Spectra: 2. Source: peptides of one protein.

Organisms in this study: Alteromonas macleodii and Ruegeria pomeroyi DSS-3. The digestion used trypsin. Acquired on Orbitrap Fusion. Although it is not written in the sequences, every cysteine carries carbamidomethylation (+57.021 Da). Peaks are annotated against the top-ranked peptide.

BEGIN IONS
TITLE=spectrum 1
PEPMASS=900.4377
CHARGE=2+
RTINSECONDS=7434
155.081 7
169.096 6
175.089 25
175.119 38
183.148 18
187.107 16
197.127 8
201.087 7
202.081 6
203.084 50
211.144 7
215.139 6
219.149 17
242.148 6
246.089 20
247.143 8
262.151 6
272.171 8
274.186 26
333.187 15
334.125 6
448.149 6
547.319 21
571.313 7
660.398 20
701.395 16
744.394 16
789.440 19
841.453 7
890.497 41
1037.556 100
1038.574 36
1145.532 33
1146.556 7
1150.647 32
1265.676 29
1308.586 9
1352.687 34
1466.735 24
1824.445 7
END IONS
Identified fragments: y1 = 175.12 | y2 = 262.15 | y3 = 333.19 | y5 = 547.32 | y6 = 660.40 | y7 = 789.44 | y8 = 890.50 | y9 = 1037.56 | y10 = 1150.65 | y11 = 1265.68 | y12 = 1352.69 | y13 = 1466.74 | b2 = 203.08 | b3 = 334.13 | a2 = 175.09 | int(IT-H2O) = 197.13 | int(NS) = 202.08 | int(IT) = 215.14 | int(MN) = 246.09 | int(MNSD) = 448.15
Peptide: MAMNSDIFTEITLASR
Certainty: 99%

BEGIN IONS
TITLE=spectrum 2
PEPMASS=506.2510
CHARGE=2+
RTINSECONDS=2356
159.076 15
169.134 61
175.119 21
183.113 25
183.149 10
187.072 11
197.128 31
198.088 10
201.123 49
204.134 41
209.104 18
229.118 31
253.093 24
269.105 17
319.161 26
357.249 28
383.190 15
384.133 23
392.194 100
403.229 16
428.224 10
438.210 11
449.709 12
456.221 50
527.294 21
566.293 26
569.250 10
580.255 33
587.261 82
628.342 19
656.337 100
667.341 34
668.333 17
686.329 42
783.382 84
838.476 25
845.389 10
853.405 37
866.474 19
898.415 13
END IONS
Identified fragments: y2 = 204.13 | y3 = 319.16 | y4 = 456.22 | y5 = 587.26 | y6 = 686.33 | y7 = 783.38 | y7++ = 392.19 | y8 = 898.42 | y8++ = 449.71 | b2 = 229.12 | y4-H2O = 438.21 | y5-H2O = 569.25 | y7-H2O++ = 383.19 | a2 = 201.12 | int(PV-CO) = 169.13 | int(PV) = 197.13 | int(HD) = 253.09 | int(MH) = 269.11 | int(MHD) = 384.13 | int(PVMHD) = 580.26
Peptide: IDPVMHDGK
Certainty: 99%
Probably co-isolated: RAEAVEPLK, 2+, precursor 506.79. Ions: y3 = 357.25 | b4 = 428.22 | b5 = 527.29 | b6 = 656.34 | b8 = 866.47

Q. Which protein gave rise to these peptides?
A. Saccharopine dehydrogenase (SPO0601, Q5LVU4, Ruegeria pomeroyi).

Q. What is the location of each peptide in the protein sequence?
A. MAMNSDIFTEITLASR (20-35), IDPVMHDGK (272-280).

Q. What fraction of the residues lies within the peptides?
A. The peptides include 25 of the 403 residues of the protein (6%).